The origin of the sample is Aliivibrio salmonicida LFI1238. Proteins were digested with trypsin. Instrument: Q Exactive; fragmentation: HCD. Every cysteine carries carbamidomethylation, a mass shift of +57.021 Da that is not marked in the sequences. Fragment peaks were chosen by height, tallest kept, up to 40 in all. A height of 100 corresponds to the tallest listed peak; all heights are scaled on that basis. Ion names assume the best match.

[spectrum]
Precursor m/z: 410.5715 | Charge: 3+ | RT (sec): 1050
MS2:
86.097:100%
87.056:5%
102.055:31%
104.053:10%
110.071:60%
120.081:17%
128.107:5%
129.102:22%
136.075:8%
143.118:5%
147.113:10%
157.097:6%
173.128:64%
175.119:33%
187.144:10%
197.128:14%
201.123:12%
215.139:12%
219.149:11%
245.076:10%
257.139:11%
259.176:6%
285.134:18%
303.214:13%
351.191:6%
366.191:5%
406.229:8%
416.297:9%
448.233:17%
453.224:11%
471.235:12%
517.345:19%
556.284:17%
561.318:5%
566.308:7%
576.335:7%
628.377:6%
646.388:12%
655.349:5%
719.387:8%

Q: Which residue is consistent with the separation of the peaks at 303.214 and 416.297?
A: That is a gap of 113.083, so it matches leucine or isoleucine (L/I) (residue mass 113.084).

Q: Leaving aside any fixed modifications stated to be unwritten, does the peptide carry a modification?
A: No modifications to list.

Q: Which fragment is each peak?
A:
m/z 86.097: imm(L/I)
m/z 102.055: imm(E)
m/z 110.071: imm(H)
m/z 120.081: imm(F)
m/z 173.128: internal SI-CO
m/z 175.119: y1
m/z 187.144: internal TI-CO
m/z 197.128: internal TI-H2O
m/z 201.123: internal SI
m/z 215.139: internal TI
m/z 257.139: a2
m/z 259.176: y4²⁺
m/z 285.134: b2
m/z 303.214: y2
m/z 366.191: b3-H2O
m/z 416.297: y3
m/z 453.224: b4-H2O
m/z 471.235: b4
m/z 517.345: y4
m/z 566.308: b5-H2O
m/z 628.377: y5-H2O
m/z 646.388: y5

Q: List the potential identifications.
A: HFVSIETIKR (firm, 99%)

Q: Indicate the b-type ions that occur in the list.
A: b2 and b4.

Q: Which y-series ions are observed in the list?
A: y1, y2, y3, y4 and y5.

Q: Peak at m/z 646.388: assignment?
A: Peak at m/z 646.388, assigned y5: the last 5 residues (ETIKR), charge 1+.